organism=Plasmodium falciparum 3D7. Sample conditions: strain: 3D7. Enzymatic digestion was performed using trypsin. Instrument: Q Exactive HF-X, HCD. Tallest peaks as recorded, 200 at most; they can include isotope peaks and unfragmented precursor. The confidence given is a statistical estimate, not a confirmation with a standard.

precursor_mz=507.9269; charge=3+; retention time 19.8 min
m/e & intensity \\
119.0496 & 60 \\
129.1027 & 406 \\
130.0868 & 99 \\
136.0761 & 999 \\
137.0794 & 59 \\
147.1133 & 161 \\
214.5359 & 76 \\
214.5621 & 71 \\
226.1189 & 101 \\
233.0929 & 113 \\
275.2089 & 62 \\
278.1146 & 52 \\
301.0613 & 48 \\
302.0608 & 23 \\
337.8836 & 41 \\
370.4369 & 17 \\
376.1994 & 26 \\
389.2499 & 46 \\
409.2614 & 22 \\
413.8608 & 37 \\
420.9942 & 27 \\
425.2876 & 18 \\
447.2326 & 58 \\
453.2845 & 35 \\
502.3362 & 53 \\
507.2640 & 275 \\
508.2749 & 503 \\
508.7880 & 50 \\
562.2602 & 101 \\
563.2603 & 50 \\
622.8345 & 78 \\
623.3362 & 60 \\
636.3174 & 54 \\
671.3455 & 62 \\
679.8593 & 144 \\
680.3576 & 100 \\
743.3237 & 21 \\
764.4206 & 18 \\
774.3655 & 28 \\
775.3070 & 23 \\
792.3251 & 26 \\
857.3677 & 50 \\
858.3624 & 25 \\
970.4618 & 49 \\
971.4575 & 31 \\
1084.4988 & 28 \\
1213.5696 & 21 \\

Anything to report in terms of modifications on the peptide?
No, there is none to report.

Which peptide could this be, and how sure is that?
YNNERDVELNKK
Confidence: 99%

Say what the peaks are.
129.1027 y1-H2O, 130.0868 y1-NH3, 136.0761 imm Y, 137.0794 imm Y iso1, 147.1133 y1, 275.2089 y2, 278.1146 b2, 389.2499 y3, 502.3362 y4, 622.8345 y10 2+, 623.3362 y10 2+ iso1, 671.3455 y11-NH3 2+, 679.8593 y11 2+, 680.3576 y11 2+ iso1, 775.3070 b6-NH3, 792.3251 b6

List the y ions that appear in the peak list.
y1, y2, y3, y4, y10 and y11.

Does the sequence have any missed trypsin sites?
Cleavage was missed after R5 and K11, for a total of 2.

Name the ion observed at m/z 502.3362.
The ion at m/z 502.3362 is y4, corresponding to the last 4 residues (LNKK), charge 1+.

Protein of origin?
Plasmodium RESA N-terminal domain-containing protein (PF3D7_0401800, Q8I207), residues 426 to 437.